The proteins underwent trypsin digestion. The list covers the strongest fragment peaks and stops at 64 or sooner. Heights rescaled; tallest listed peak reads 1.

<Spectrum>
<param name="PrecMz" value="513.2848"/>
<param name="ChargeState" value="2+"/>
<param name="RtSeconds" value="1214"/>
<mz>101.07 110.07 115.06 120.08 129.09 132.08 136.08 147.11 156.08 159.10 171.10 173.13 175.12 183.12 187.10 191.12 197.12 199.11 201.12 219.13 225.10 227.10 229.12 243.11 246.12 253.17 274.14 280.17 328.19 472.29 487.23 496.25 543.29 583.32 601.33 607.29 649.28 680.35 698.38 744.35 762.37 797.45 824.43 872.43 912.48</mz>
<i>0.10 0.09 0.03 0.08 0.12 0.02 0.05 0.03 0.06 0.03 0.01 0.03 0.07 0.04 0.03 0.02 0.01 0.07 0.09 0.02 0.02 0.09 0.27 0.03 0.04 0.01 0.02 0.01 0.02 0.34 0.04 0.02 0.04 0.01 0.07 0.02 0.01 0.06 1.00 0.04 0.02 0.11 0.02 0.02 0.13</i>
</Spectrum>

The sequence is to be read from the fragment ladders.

The precursor ion (m/z 513.2848, charge 2+) has a neutral mass of 1024.555 Da.

We read the y series from the C-terminus, starting from water plus a proton (19.018):
y1 175.12: +156.10 = R
y? 472.29: +297.17 = a stretch that the mass alone does not identify
y? 601.33: +129.04 = E
y? 698.38: +97.05 = P
y? 797.45: +99.07 = V
y? 912.48: +115.03 = D
Remaining mass between the last y ion and MH+: 113.08 = L/I

b ladder as read from the N-terminus, with a proton (1.007) as the base:
b2 229.12: +228.11 = a gap (could be D + L/I, or E + V, or M + P, in either order)
b3 328.19: +99.07 = V

These singly charged ions give only part of the sequence: LDVPE(297.17 Da)R. Mass does not tell L from I, so L stands for either.

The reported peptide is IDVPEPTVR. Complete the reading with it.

PTV accounts for the 297.17 gap (calc. 297.169).
Whole peptide: calculated 1024.555 Da, measured 1024.555.

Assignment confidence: near certain
Ions assigned: y_1 (175.12), internal PT (199.11), a_2 (201.12), internal PE (227.10), b_2 (229.12), b_3 (328.19), y_4 (472.29), y_5-H2O (583.32), y_5 (601.33), y_6 (698.38), y_7 (797.45), y_8 (912.48)